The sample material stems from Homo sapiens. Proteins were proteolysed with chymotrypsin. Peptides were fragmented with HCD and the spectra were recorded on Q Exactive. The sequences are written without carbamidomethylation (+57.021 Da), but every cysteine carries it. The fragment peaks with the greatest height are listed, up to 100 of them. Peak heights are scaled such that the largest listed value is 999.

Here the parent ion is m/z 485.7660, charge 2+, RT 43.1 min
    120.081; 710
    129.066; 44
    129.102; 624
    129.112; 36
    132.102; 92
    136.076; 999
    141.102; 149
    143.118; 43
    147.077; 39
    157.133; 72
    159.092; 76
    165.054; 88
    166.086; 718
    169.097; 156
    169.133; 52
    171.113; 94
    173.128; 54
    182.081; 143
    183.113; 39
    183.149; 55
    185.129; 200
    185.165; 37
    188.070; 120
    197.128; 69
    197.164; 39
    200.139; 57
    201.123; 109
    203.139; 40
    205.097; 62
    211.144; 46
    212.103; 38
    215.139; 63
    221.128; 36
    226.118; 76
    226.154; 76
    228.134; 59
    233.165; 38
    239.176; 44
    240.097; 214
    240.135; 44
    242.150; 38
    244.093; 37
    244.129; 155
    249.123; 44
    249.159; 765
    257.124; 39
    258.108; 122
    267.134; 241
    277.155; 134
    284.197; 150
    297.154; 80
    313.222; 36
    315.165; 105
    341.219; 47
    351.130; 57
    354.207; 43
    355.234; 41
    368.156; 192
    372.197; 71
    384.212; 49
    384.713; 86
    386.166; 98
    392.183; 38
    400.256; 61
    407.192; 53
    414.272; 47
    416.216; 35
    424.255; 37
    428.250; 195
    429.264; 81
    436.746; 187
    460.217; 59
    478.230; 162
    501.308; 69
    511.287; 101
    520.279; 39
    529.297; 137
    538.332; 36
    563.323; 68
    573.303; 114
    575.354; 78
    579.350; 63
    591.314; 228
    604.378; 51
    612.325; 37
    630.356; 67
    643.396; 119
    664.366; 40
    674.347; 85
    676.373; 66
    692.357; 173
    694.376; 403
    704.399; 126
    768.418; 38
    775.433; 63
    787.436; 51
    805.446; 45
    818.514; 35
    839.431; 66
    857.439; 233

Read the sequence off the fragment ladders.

From precursor m/z 485.7660 and charge 2+, the neutral mass comes to 969.517 Da.

We read the y series from the C-terminus, starting from water plus a proton (19.018):
y1 166.086: +147.068 = F
y2 267.134: +101.048 = T
y? 579.350: +312.216 = tentatively R + R
y? 694.376: +115.026 = D
y? 857.439: +163.063 = Y
From the final y ion to the whole peptide (MH+): 113.09 = L/I

b series, reading in from the N-terminus, initial value a proton (1.007):
b2 277.155: +276.148 = perhaps L/I + Y (order unknown)
b3 392.183: +115.028 = D
b4 520.279: +128.096 = K
b5 591.314: +71.035 = A
b6 704.399: +113.085 = L/I
b7 805.446: +101.047 = T
Final b -> MH+ less water: 147.07 = F

LYDKALTF, calculated mass 969.517 Da, is the peptide that was matched. Note that the steps do not separate L from I.

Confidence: confident
Ions assigned:
166.086  y1
267.134  y2
579.350  y5
694.376  y6
857.439  y7
277.155  b2
392.183  b3
520.279  b4
591.314  b5
704.399  b6
805.446  b7
249.123  y2-18
676.373  y6-18
839.431  y7-18
573.303  b5-18
787.436  b7-18
249.159  a2
563.323  a5
157.133  int AL-28
185.129  int AL
197.128  int LT-18
200.139  int KA
215.139  int LT
244.129  int DK
313.222  int KAL
315.165  int DKA
407.192  int YDK
414.272  int KALT
428.250  int DKAL
478.230  int YDKA
120.081  Imm-F
136.076  Imm-Y